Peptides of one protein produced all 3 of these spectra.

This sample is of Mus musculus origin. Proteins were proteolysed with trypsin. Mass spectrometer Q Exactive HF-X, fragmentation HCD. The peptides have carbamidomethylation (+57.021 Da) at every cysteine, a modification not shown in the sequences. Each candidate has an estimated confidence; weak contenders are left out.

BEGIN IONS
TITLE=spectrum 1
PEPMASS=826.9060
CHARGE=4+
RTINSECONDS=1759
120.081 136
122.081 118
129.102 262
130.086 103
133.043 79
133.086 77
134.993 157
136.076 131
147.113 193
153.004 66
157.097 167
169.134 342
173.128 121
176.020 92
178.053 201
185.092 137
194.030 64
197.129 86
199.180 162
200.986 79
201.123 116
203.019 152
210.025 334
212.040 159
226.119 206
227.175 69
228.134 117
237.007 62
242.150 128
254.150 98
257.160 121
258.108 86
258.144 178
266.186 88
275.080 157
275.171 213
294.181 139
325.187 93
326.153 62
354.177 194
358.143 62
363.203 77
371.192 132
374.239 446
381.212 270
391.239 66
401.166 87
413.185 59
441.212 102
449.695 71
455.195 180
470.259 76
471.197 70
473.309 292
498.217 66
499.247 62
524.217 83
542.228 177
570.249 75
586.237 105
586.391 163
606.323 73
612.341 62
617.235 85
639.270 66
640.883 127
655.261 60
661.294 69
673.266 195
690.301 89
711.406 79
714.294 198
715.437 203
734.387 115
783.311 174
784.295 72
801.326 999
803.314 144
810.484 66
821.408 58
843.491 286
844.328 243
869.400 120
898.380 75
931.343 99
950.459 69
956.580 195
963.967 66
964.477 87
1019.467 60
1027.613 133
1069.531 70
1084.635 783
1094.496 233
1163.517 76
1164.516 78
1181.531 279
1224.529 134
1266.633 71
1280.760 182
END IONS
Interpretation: SPPMEMQPPVSPQQSECNPVGALQELVVQK
Match confidence: 99%
Fragment annotation: y1-H2O (129.102) | y1-NH3 (130.086) | imm(C(cam)) (133.043) | y1 (147.113) | a2 (157.097) | PV-CO internal (169.134) | b2 (185.092) | PV internal (197.129) | QP internal (226.119) | VQ internal (228.134) | LQ internal (242.150) | a3 (254.150) | y2-H2O (257.160) | QE internal (258.108) | y2-NH3 (258.144) | CN internal (275.080) | y2 (275.171) | PPV internal (294.181) | PVGA internal (325.187) | PPM internal (326.153) | PQQ internal (354.177) | PME internal (358.143) | LQE internal (371.192) | y3 (374.239) | PPVS internal (381.212) | b4 (413.185) | SPQQ internal (441.212) | PPME internal (455.195) | QELV internal (470.259) | y4 (473.309) | b5-H2O (524.217) | b5 (542.228) | PQQSE internal (570.249) | PPMEM internal (586.237) | y5 (586.391) | PPVSPQ internal (606.323) | y12^2 (640.883) | b6-H2O (655.261) | b6 (673.266) | PPMEMQ internal (714.294) | y6 (715.437) | b7-H2O (783.311) | b7-NH3 (784.295) | b7 (801.326) | y7 (843.491) | b8 (898.380) | y8 (956.580) | y9 (1027.613) | y10 (1084.635) | b10 (1094.496) | b11-H2O (1163.517) | b11-NH3 (1164.516) | b11 (1181.531) | y12 (1280.760)

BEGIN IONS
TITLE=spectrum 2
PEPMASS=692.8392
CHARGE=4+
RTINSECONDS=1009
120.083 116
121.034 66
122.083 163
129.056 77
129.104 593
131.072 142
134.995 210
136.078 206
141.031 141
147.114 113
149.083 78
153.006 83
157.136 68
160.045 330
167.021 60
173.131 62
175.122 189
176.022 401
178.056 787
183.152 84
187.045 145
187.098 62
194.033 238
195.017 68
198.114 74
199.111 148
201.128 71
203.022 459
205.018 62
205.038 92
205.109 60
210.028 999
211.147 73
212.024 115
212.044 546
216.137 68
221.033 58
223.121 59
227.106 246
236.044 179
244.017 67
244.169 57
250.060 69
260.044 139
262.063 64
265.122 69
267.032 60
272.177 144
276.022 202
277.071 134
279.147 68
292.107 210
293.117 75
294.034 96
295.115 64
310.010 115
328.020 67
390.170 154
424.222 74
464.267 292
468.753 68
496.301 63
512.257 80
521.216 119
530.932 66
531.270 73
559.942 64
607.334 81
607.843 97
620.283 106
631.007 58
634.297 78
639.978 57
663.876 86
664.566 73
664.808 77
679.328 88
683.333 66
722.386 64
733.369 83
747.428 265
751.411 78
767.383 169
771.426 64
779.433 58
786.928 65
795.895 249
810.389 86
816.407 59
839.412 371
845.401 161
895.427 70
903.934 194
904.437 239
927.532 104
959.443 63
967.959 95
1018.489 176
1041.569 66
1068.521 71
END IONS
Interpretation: LPEYMVTQESGPAHRKEFTMTCR
Match confidence: 90%
Fragment annotation: imm(F) (120.083) | imm(Y) (136.078) | y1 (175.122) | a2 (183.152) | b2 (211.147) | y13^3 (530.932) | y13^3 13C (531.270) | y14^3 (559.942) | b5 (634.297) | y22^4 (664.566) | y17^3 (679.328) | y10^2 (683.333) | b6 (733.369) | y12^2 (767.383) | y13^2 (795.895) | y20^3 (810.389) | b7-H2O (816.407) | y14^2 (839.412) | y15-NH3^2 (895.427) | y15^2 (903.934) | y15^2 13C (904.437) | y16-NH3^2 (959.443) | y16^2 (967.959) | y17^2 (1018.489)

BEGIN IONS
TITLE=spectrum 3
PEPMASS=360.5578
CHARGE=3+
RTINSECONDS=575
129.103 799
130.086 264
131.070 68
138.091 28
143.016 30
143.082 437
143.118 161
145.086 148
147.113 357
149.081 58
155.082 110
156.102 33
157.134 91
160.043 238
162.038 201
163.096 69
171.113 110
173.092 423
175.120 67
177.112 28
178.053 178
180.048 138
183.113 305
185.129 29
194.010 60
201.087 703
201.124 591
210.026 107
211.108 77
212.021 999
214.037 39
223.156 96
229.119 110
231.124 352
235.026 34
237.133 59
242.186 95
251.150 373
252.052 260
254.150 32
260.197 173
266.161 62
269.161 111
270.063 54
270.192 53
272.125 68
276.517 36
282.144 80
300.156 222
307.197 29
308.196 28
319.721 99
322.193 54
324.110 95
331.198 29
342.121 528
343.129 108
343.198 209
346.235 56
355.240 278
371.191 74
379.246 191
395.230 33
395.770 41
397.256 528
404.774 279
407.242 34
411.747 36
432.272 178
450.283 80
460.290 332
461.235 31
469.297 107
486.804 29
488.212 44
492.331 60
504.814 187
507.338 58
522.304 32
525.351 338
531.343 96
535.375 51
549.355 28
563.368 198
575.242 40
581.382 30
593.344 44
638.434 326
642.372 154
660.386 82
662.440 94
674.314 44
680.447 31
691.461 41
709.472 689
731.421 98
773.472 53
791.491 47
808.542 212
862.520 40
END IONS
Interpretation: AAEVALKHLK
Match confidence: 99%
Fragment annotation: y1-H2O (129.103) | y1-NH3 (130.086) | b2 (143.082) | y1 (147.113) | y2-H2O (242.186) | y2 (260.197) | b3 (272.125) | AEV-H2O internal (282.144) | AEV internal (300.156) | y5^2 (319.721) | a4 (343.198) | y6^2 (355.240) | b4 (371.191) | y3-H2O (379.246) | y3 (397.256) | y7^2 (404.774) | ALKH internal (450.283) | y8-H2O^2 (460.290) | y8^2 (469.297) | LKHL internal (492.331) | y9^2 (504.814) | y4-H2O (507.338) | y4 (525.351) | y5 (638.434) | y6 (709.472) | y7 (808.542)

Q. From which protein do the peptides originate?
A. RISC-loading complex subunit TARBP2 (Tarbp2, P97473).

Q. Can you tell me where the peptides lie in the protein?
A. AAEVALKHLK (87-96), SPPMEMQPPVSPQQSECNPVGALQELVVQK (141-170), LPEYMVTQESGPAHRKEFTMTCR (174-196).

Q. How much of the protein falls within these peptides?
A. Coverage 17% (63/365 residues).